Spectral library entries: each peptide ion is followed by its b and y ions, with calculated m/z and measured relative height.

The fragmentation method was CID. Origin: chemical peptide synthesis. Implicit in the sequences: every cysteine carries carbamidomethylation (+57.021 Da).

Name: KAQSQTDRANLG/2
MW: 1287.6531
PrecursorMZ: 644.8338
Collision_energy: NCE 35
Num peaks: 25
200.139 3 b2
328.198 1 b3
374.203 1 y4
380.185 1 b7 2+
415.230 4 b4
437.723 3 y8 2+
458.236 5 b8 2+
481.239 4 y9 2+
493.754 5 b9 2+
530.305 36 y5
543.289 10 b5
545.268 1 y10 2+
550.776 44 b10 2+
580.786 4 y11 2+
607.318 100 b11 2+
644.336 1 b6
746.379 19 y7
759.363 18 b7
874.438 13 y8
915.464 3 b8
961.470 27 y9
986.501 4 b9
1089.528 14 y10
1100.544 3 b10
1160.565 28 y11

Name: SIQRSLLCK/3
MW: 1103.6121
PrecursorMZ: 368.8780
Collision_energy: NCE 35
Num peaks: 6
201.123 9 b2
329.182 8 b3
343.203 7 b6 2+
388.726 3 y6 2+
420.228 10 y3
452.755 100 y7 2+

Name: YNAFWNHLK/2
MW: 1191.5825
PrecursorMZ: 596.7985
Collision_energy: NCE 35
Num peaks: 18
260.197 7 y2
278.114 51 b2
349.151 40 b3
397.256 10 y3
422.727 2 y6 2+
458.245 30 y7 2+
496.219 8 b4
511.299 25 y4
515.267 31 y8 2+
523.746 1 b8 2+
682.298 7 b5
697.378 72 y5
796.341 2 b6
844.446 80 y6
915.484 100 y7
933.400 13 b7
1029.526 10 y8
1046.484 19 b8